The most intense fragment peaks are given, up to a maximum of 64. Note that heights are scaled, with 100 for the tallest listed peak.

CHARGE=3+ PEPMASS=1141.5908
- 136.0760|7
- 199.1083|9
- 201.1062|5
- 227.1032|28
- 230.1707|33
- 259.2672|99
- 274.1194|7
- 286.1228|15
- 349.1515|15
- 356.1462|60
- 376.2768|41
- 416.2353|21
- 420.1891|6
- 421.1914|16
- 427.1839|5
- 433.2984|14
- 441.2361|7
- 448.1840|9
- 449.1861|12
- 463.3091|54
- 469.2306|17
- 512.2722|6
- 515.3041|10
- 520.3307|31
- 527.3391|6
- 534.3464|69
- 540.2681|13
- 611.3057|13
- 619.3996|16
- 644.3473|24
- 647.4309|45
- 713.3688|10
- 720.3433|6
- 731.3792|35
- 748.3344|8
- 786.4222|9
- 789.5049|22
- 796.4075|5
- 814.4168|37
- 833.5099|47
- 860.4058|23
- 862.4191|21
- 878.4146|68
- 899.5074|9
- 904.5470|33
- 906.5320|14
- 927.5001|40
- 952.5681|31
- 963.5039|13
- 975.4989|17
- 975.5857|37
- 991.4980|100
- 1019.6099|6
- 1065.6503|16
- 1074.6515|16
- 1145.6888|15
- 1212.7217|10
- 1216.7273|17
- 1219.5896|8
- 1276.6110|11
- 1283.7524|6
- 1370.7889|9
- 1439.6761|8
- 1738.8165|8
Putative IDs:
1. [TMT6plex]-ADVESM[Oxidation]IPMGYIGEPEEIAAVAAWLASK[TMT6plex] (high)
Monoisotopic mass: 3421.7555 Da | Precursor error: -1.4 ppm | Bonds covered: 20 of 27 | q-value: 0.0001 | Precursor neutral mass: 3421.751 Da | Residues the ladder does not order: A1-D2, P8-M9, I12-E14, P15-I18
Assignments: 136.0760 (immonium Y) | 199.1083 (int. EP-CO) | 227.1032 (int. EP) | 230.1707 (intact tag) | 286.1228 (int. PMG) | 356.1462 (int. EPE) | 376.2768 (y1) | 416.2353 (b2) | 449.1861 (int. PMGY) | 463.3091 (y2) | 469.2306 (int. PEEI) | 515.3041 (b3) | 534.3464 (y3) | 540.2681 (int. PEEIA) | 611.3057 (int. PEEIAA) | 644.3473 (b4) | 647.4309 (y4) | 713.3688 (b5-H2O) | 731.3792 (b5) | 814.4168 (b6-CH4SO) | 833.5099 (y5) | 860.4058 (b6-H2O) | 878.4146 (b6) | 904.5470 (y6) | 927.5001 (y16-NH3++) | 963.5039 (a7) | 975.5857 (y7) | 991.4980 (b7) | 1074.6515 (y8) | 1145.6888 (y9) | 1216.7273 (y10) | 1219.5896 (b9) | 1276.6110 (b10) | 1439.6761 (b11) | 1738.8165 (b14)

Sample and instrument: The analysed material came from Bacillus subtilis PY79. Conditions of this sample: strain: PY79; material: mature spores; extract: high pH reversed-phase peptide fraction; fraction: 6. Enzymatic digestion was performed using trypsin. The data come from Orbitrap Fusion.